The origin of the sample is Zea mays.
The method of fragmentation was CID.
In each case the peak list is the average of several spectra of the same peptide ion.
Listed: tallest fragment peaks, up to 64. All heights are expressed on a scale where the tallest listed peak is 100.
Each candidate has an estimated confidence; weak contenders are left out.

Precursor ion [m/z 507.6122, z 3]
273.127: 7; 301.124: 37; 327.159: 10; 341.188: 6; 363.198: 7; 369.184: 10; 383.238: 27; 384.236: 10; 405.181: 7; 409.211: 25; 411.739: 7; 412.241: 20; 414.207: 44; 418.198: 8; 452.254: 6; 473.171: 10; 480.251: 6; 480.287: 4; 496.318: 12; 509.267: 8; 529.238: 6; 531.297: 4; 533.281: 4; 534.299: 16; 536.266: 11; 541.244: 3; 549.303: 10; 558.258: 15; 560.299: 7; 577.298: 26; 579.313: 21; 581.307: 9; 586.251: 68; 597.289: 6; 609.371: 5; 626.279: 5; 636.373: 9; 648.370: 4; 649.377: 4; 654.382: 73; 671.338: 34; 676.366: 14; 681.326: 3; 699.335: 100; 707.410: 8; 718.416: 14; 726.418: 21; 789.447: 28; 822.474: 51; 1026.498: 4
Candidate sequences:
#1 YHIN[Deamidated]GLPAGTIHVK | confident
Modifications: deamidation on N4
Calculated mass: 1519.8147 Da
Bonds covered: 8 of 13
Marked peaks:
mz,ion
699.335,b6
654.382,y6
586.251,b5
822.474,y8
414.207,b3
301.124,b2
671.338,a6
383.238,y3
577.298,int(PAGTIH)
409.211,int(GTIH)
558.258,a5
496.318,y4
384.236,y3 iso1
327.159,int(PAGT)
636.373,y6-H2O
707.410,y7-H2O
411.739,y8++
273.127,a2
529.238,b4
681.326,b6-H2O